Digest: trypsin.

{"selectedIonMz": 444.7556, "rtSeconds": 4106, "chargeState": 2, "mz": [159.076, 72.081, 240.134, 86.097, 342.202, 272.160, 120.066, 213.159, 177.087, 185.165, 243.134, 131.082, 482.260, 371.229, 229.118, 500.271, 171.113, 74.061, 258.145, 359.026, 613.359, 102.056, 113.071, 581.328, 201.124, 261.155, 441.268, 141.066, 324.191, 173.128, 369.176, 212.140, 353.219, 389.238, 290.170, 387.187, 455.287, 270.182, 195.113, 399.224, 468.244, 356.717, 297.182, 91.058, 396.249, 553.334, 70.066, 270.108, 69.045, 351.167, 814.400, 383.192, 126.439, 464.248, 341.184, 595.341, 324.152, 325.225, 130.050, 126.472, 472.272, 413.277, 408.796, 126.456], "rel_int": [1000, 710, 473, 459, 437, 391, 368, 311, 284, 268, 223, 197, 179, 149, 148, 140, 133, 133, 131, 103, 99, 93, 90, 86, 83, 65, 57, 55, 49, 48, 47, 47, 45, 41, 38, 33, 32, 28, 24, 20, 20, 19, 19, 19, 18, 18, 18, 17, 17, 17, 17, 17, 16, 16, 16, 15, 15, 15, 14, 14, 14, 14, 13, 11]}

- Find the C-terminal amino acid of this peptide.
  T, threonine.

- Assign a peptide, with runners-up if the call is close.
  GTVLEVLGT - 99%

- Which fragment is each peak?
  120.066 y1 +T
177.087 y2 +G
290.170 y3 +L
389.238 y4 +V
159.076 b2 +GT
258.145 b3 +V
371.229 b4 +L
500.271 b5 +E
102.056 y1-H2O
272.160 y3-H2O
613.359 y6-H2O
141.066 b2-H2O
240.134 b3-H2O
353.219 b4-H2O
482.260 b5-H2O
581.328 b6-H2O
131.082 a2
171.113 int(LG)
173.128 int(TV-CO)
185.165 int(VL-CO)
201.124 int(TV)
213.159 int(VL)
229.118 int(EV)
243.134 int(LE)
270.182 int(VLG)
324.191 int(VLE-H2O)
342.202 int(VLE)
399.224 int(EVLG)
441.268 int(VLEV)
455.287 int(LEVL)
72.081 Imm-V
74.061 Imm-T
86.097 Imm-L/I

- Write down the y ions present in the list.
  y1, y2, y3 and y4.

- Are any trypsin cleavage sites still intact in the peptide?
  Missed cleavages: none.